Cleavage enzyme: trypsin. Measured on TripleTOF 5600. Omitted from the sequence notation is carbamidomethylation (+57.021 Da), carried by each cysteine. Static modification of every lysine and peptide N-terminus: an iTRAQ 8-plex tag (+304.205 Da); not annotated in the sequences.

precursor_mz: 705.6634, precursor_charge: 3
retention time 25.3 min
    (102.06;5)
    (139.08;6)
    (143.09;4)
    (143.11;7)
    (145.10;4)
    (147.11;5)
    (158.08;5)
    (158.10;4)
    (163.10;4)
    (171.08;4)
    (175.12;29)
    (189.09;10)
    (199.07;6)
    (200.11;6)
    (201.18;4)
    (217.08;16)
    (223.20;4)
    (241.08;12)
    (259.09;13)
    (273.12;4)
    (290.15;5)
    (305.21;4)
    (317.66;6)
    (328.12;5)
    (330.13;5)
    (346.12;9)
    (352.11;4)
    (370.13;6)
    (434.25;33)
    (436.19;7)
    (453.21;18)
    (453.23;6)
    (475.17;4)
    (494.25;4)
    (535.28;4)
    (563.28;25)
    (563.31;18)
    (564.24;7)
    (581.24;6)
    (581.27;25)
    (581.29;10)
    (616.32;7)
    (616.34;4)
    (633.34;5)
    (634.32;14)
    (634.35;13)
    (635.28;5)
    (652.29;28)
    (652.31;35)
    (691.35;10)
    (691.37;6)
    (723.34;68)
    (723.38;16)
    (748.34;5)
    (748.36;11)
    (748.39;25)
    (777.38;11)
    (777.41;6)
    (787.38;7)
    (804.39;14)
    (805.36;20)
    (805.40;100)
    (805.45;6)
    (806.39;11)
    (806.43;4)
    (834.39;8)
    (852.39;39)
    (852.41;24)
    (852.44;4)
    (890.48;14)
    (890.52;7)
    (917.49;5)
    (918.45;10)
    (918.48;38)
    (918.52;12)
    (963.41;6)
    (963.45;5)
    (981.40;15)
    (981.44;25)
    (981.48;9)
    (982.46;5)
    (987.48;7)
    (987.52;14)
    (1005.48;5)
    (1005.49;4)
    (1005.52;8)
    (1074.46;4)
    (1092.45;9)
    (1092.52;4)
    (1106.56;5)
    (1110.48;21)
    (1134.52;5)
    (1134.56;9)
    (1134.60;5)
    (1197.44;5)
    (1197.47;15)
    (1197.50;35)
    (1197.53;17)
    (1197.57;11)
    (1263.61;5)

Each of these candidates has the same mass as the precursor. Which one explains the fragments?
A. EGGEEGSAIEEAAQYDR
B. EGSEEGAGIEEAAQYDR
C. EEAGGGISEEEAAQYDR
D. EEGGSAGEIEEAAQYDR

Candidate C. Matched b and y fragment ions: 12 for A, 11 for B, 20 for C and 13 for D.

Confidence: firm, 99%
Assignments: {"175.12": "y1", "290.15": "y2", "453.21": "y3", "581.27": "y4", "652.31": "y5", "723.34": "y6", "852.39": "y7", "981.44": "y8", "1110.48": "y9", "1197.50": "y10", "434.25": "b1", "563.31": "b2", "634.32": "b3", "691.35": "b4", "748.36": "b5", "805.40": "b6", "918.48": "b7", "1005.52": "b8", "1134.56": "b9", "1263.61": "b10", "273.12": "y2-NH3", "436.19": "y3-NH3", "564.24": "y4-NH3", "635.28": "y5-NH3", "963.41": "y8-H2O", "1092.45": "y9-H2O", "616.32": "b3-H2O", "787.38": "b6-H2O", "987.52": "b8-H2O", "1106.56": "a9", "189.09": "internal-SE-CO", "199.07": "internal-SE-H2O", "217.08": "internal-SE", "241.08": "internal-EE-H2O", "259.09": "internal-EE", "330.13": "internal-EEA", "475.17": "internal-SEEE", "102.06": "immonium E"}